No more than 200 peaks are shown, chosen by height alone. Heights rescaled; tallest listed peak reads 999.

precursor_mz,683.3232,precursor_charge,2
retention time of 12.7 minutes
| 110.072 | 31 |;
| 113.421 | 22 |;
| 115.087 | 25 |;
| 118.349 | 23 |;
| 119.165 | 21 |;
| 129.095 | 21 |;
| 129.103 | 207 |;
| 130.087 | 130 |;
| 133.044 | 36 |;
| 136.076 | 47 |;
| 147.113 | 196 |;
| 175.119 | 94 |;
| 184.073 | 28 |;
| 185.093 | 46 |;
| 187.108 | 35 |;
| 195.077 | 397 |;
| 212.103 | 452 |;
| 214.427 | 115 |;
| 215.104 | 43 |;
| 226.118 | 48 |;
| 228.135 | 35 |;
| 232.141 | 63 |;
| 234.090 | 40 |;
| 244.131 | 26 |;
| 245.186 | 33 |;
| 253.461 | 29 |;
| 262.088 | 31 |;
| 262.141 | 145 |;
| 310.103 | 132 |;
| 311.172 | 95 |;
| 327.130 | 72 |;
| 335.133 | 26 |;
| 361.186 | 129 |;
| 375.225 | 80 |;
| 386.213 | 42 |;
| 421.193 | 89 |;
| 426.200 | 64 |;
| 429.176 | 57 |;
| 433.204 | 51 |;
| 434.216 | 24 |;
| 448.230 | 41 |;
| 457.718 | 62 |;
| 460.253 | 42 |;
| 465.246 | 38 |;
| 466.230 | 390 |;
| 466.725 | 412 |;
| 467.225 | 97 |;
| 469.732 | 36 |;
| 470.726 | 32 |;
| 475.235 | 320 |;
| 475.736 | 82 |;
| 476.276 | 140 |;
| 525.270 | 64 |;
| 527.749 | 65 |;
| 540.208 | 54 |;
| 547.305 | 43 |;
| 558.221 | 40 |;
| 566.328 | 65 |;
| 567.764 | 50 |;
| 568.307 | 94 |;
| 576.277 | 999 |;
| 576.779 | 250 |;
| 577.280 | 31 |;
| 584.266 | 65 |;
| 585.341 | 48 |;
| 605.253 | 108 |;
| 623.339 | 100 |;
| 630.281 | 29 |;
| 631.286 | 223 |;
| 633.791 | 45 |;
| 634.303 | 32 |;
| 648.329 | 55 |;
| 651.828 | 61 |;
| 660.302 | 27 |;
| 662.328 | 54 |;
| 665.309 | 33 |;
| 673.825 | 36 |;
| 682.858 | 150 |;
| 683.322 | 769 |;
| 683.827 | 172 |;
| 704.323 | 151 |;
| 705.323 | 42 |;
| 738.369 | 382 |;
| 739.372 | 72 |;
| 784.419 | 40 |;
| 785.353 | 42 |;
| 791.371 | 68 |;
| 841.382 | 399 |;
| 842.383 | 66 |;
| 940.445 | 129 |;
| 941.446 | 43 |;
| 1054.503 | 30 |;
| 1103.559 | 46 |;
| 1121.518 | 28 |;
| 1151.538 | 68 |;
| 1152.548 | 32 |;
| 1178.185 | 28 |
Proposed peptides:
  VDPNVHVEDEGR, almost certain
Modified residues: none
Molecular formula: C56H88N18O22
Precursor error: -0.2 ppm
Explained intensity: 42%
Bonds covered: 10 of 11
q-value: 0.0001
Precursor neutral mass: 1364.632 Da
Fragment matches: 576.277: y10++, 683.322: p++, 841.382: y7, 576.779: y10++ M+1, 683.827: p++ M+1, 704.323: y6, 361.186: y3, 940.445: y8, 605.253: y5, 311.172: int(PNV), 175.119: y1, 421.193: y7++, 327.130: int(DPN), 1151.538: y10, 842.383: y7 M+1, 527.749: y9++, 426.200: b4, 525.270: b5, 232.141: y2, 662.328: b6, 567.764: b10++, 633.791: y11++, 215.104: b2, 941.446: y8 M+1, 705.323: y6 M+1, 448.230: int(PNVH), 465.246: int(VHVE), 187.108: a2, 470.726: y8++, 1152.548: y10 M+1, 110.072: imm(H), 577.280: y10++ M+2, 1054.503: y9

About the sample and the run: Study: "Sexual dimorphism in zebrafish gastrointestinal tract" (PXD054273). Source species: Danio rerio. Conditions of this sample: material: gastrointestinal tract. The digestion used trypsin. Mass spectrometer: Q Exactive HF. Fragmentation method: HCD.